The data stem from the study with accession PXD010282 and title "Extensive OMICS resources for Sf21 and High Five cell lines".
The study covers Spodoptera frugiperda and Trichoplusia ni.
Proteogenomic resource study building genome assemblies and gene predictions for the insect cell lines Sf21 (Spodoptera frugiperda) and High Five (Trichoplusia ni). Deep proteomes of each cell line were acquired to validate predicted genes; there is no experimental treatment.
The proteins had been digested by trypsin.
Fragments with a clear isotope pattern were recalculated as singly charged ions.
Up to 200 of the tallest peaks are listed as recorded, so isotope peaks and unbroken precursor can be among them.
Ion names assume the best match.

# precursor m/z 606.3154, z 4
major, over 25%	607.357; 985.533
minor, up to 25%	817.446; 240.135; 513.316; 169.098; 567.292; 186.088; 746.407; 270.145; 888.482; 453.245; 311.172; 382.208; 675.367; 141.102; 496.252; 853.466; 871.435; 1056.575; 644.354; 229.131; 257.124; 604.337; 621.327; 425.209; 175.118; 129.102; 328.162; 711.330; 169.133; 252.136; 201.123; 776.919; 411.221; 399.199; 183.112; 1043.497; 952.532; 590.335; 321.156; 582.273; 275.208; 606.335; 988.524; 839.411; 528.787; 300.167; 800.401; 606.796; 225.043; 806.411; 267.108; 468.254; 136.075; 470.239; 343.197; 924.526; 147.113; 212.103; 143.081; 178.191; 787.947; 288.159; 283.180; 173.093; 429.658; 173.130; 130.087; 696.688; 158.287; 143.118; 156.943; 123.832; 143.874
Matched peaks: 147.113 y1, 275.208 y2, 604.337 y5, 675.367 y6, 746.407 y7, 817.446 y8, 888.482 y9, 985.533 y10, 1056.575 y11, 528.787 y11^2+, 621.327 y14^2+, 201.123 b2, 288.159 b3, 800.401 b9, 871.435 b10, 129.102 y1-18, 130.087 y1-17, 183.112 b2-18, 270.145 b3-18, 173.130 a2, 141.102 internal-AP-28, 143.081 internal-AA, 169.098 internal-AP, 186.088 internal-GGA, 240.135 internal-AAP, 257.124 internal-GGAA, 311.172 internal-PVGG, 382.208 internal-PVGGA, 453.245 internal-PVGGAA
Suggested sequence: LSSMPVGGAAPAAAGGAAPAAAAAEEKK - 0.99
Modifications: none; Precursor error: +0.1 ppm; Share of listed intensity explained: 51%; Bond coverage: 14 of 27; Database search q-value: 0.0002; Organism: Trichoplusia ni